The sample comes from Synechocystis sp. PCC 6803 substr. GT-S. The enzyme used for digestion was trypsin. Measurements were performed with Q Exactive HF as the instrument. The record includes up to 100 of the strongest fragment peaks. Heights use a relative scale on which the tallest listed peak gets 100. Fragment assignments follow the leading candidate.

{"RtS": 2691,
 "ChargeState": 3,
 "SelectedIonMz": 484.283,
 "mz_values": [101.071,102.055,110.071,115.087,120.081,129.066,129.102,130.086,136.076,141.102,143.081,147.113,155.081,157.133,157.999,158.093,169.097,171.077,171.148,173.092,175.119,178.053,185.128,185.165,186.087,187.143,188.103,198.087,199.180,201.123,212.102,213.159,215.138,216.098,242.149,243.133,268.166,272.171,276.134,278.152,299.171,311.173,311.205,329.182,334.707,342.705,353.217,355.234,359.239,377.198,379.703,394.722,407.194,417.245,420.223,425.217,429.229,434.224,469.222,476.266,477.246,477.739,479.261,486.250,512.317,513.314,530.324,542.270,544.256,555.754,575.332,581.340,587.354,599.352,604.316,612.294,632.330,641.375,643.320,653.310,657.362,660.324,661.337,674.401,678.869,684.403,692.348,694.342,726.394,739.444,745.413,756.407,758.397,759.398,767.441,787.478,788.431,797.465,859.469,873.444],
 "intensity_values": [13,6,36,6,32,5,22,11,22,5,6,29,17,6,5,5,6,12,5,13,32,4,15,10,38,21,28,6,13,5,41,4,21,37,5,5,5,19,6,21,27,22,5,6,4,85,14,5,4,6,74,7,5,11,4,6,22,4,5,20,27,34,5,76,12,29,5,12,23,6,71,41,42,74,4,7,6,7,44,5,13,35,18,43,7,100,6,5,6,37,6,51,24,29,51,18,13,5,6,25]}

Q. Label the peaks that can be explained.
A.
y1 +R 175.119
y3 +IE 417.245
y4 +I 530.324
y5 +G 587.354
y6 +P 684.403
y6++ 342.705
b4 512.317
b5 +S 599.352
b7 +PA 767.441
y1-NH3 158.093
b5-H2O 581.340
a7 739.444
int. PGI 268.166
immonium E 102.055

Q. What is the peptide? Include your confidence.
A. RLLESPAPGIIER
Match confidence: 0.99

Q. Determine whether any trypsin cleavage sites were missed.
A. 1 missed: after R1.